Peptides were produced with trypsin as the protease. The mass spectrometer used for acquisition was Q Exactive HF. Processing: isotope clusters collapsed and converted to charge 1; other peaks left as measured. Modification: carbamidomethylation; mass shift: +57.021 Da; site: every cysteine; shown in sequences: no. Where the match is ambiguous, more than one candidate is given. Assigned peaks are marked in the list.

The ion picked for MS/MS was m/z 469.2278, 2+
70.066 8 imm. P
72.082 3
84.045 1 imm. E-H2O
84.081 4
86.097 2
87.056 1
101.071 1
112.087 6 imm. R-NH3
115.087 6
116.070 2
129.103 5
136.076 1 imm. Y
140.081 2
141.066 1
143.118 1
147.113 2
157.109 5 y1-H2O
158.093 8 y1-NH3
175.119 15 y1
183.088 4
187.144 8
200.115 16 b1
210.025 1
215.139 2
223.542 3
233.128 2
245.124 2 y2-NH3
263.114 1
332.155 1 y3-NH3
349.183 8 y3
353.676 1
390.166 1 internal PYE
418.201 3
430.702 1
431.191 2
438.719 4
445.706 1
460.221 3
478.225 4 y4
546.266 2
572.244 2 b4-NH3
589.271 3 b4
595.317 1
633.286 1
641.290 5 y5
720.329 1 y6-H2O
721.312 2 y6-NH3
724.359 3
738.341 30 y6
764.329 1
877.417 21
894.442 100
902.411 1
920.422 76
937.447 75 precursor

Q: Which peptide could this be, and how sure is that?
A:
1) [+43.0058]-RPYESSR, high, 90%

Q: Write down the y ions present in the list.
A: y1, y3, y4, y5 and y6.

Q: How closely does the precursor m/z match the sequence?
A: m/z (calc) = 469.2279; error = -0.3 ppm.

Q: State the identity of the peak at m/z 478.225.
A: m/z 478.225 is due to y4, that is, the last 4 residues (ESSR), charge 1+.

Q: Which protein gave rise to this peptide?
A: Small ribosomal subunit protein uS4A (RPS9A, O13516, Saccharomyces cerevisiae), residues 17 to 23; the same sequence is also encoded elsewhere (other genes: 1).